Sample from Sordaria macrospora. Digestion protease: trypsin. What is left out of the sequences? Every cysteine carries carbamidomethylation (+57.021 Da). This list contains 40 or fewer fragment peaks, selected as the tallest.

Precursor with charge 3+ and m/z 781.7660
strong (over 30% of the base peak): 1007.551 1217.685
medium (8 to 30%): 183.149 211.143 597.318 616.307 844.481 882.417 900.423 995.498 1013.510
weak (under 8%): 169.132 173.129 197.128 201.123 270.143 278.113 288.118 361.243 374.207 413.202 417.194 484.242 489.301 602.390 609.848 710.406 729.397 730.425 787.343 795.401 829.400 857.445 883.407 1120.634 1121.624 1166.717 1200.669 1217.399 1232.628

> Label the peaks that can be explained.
[(361.243, "y3 +TLK"), (489.301, "y4 +Q"), (602.390, "y5 +L"), (844.481, "y7 +NQ"), (1007.551, "y8 +Y"), (1120.634, "y9 +I"), (1217.685, "y10 +P"), (201.123, "b2 +IS"), (417.194, "b4 +SE"), (829.400, "b8"), (900.423, "b9 +A"), (1013.510, "b10 +L"), (1200.669, "y10-NH3"), (270.143, "b3-H2O"), (882.417, "b9-H2O"), (995.498, "b10-H2O"), (173.129, "a2"), (169.132, "int. PV-CO"), (183.149, "int. LP-CO"), (197.128, "int. PV"), (211.143, "int. LP"), (278.113, "int. YN"), (288.118, "int. SEA"), (374.207, "int. PIY"), (413.202, "int. SEPV"), (484.242, "int. PVSEA"), (597.318, "int. PVSEAL"), (616.307, "int. PIYNQ")]

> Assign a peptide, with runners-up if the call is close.
1. ISSEPVSEALLPIYNQLQTLK (prob. 99%)

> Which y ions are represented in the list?
y3, y4, y5, y7, y8, y9 and y10.